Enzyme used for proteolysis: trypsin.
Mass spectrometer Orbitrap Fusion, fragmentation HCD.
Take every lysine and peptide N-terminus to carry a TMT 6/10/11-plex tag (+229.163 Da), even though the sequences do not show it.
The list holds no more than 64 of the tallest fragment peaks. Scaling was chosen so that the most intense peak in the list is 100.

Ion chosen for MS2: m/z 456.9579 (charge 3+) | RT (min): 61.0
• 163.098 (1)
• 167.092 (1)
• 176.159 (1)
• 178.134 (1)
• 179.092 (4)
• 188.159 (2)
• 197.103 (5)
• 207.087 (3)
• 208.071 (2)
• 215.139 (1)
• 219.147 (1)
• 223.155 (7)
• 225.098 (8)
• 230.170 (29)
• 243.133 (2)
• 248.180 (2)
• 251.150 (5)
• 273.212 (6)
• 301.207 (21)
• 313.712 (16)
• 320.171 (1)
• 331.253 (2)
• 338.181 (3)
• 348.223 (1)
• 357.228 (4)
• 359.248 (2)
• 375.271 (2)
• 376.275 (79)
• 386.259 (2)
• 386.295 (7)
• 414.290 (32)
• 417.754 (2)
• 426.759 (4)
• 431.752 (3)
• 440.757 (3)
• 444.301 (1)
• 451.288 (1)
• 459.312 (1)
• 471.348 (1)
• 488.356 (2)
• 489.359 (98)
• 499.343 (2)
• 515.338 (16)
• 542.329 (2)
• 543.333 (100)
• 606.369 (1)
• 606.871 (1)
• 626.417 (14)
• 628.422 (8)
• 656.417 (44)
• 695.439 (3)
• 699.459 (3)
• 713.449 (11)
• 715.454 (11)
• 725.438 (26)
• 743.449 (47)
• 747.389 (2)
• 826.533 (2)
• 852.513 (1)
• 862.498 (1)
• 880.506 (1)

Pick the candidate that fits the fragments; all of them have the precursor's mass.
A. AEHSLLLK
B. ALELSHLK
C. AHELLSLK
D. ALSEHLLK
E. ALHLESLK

Choose B, ALELSHLK. Count the b and y ions that match: 5 for A, 14 for B, 5 for C, 6 for D and 6 for E.

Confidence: confident
Fragment ions: 197.103 int(SH-28); 207.087 int(SH-18); 215.139 int(LE-28); 223.155 int(HL-28); 225.098 int(SH); 230.170 tag ion; 243.133 int(LE); 251.150 int(HL); 273.212 a(1); 301.207 b(1); 313.712 y(3)^2+; 320.171 int(LSH-18); 338.181 int(LSH); 348.223 y(4)-18^2+; 357.228 y(4)^2+; 359.248 y(1)-17; 376.275 y(1); 386.295 a(2); 414.290 b(2); 431.752 b(6)-18^2+; 440.757 b(6)^2+; 471.348 y(2)-18; 489.359 y(2); 515.338 a(3); 543.333 b(3); 626.417 y(3); 628.422 a(4); 656.417 b(4); 695.439 y(4)-18; 713.449 y(4); 715.454 a(5); 725.438 b(5)-18; 743.449 b(5); 826.533 y(5); 852.513 a(6); 862.498 b(6)-18; 880.506 b(6)